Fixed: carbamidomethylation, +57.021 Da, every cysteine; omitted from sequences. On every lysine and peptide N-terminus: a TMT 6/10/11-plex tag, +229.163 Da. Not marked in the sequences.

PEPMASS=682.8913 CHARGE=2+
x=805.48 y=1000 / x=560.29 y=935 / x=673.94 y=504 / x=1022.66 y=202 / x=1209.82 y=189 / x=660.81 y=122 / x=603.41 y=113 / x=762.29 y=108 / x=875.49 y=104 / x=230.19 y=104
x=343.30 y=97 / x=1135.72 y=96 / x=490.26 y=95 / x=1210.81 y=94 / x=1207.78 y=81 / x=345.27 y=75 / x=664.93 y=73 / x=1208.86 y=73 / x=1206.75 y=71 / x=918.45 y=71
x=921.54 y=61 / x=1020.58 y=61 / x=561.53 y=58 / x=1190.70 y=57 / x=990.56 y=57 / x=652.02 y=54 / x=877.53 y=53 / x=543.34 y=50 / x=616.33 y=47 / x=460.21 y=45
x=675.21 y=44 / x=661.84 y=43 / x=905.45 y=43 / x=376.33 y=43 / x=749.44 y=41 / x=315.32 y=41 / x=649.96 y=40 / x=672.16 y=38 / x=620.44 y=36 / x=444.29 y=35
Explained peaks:
y5	560.29
y6	675.21
y7	762.29
y8	875.49
y9	1022.66
b1	343.30
b2	490.26
b3	603.41
b5	805.48
b6	918.45
b9	1190.70
y5-NH3	543.34
a1	315.32
precursor-H2O^2+	673.94
Top candidate: LFLSDLGTNR (0.99)
Modified residues: only the fixed ones | Mass error: +1.3 ppm | Explained intensity: 66% | From protein: F-box domain-containing protein (PAPYR_2923, A0ABQ8UVB5) | Taxon: Paratrimastix pyriformis | Precursor neutral mass: 1363.768 Da | Stretches of unproven order: G7-N9

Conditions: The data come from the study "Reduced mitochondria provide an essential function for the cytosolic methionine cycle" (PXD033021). Taxon: Paratrimastix pyriformis. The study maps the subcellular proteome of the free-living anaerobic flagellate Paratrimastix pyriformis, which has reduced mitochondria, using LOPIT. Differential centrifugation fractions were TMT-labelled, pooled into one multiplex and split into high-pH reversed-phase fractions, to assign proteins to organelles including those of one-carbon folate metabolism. Conditions of this sample: material: cells; tmt channels: differential centrifugation subcellular fractions (LOPIT). Cleaved with trypsin. How were the spectra acquired? On Orbitrap Fusion, using CID. Fragment tolerance: 0.5 m/z.